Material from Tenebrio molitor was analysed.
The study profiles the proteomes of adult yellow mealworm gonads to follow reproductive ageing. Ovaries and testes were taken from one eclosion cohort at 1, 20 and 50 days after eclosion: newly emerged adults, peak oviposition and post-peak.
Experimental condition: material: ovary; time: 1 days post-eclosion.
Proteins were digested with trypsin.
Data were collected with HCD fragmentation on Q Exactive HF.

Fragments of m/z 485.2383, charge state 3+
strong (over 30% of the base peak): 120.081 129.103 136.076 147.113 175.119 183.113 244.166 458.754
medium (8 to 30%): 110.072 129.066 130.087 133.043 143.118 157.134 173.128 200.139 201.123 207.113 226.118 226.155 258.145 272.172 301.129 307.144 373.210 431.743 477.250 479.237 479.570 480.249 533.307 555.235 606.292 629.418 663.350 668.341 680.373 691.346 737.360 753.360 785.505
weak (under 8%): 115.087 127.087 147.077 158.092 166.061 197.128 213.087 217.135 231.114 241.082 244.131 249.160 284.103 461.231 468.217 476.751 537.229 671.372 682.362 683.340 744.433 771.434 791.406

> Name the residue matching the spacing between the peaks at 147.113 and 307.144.
Gap 160.031: cysteine (C) with carbamidomethylation, residue mass 160.031.

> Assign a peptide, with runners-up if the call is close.
1. EEDKAKFEGLC(cam)K	99%

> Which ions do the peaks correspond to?
imm(F) (120.08), y1-H2O (129.10), y1-NH3 (130.09), imm(C(cam)) (133.04), y1 (147.11), b2-H2O (241.08), y2 (307.14), y8 2+ (476.75), y4 (477.25), precursor-H2O 3+ (479.24), precursor-H2O 3+ isotope (479.57), y5 (606.29), b6-H2O (683.34), y6 (753.36)

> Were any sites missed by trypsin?
2 in total, after K4 and K6.

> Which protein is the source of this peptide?
Heat shock protein 83 (GEV33_006628, A0A8J6HLF6), residues 551 to 562; it is shared, with other genes numbering 1.